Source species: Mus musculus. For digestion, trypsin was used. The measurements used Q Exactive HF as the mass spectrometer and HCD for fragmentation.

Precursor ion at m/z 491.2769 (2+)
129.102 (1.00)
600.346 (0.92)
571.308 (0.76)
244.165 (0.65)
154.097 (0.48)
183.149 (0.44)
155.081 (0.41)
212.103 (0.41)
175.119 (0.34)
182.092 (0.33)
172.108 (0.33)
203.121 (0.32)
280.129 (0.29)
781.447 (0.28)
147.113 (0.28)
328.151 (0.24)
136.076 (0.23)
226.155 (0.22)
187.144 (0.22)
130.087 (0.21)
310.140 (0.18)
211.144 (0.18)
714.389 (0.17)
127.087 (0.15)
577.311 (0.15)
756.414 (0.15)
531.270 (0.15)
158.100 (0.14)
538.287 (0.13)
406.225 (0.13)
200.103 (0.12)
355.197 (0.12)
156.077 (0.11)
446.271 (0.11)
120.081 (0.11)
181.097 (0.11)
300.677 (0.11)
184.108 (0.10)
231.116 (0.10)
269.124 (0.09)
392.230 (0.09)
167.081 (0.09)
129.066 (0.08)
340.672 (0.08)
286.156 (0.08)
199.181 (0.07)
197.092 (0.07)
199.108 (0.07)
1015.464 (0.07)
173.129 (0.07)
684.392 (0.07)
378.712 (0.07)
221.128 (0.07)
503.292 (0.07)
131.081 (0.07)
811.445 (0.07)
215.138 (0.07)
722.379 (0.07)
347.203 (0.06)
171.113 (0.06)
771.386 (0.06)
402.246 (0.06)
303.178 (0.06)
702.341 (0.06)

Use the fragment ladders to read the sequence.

The precursor has m/z 491.2769 and charge 2+, which gives a neutral mass of 980.539 Da.

y series, reading in from the C-terminus, initial value water plus a proton (19.018):
y1 175.119: +156.101 = R
y2 303.178: +128.059 = Q
y3 402.246: +99.068 = V
y4 503.292: +101.046 = T
y5 600.346: +97.054 = P
y6 714.389: +114.043 = N
y7 811.445: +97.056 = P
Intact peptide (MH+) less the final y ion: 170.10 = a gap that may be A + V, or G + L/I (this step gives no order)

Combined: [170.10 Da]PNPTVQR. These steps give only the mass of each gap.

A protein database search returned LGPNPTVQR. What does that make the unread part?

LG accounts for the 170.10 gap (calc. 170.106).
Its calculated mass is 980.540 Da, and the precursor gives 980.539.

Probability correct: 0.99
Fragment ions: 171.113: b2, 175.119: y1, 300.677: y5++, 303.178: y2, 402.246: y3, 406.225: y7++, 503.292: y4, 600.346: y5, 714.389: y6, 811.445: y7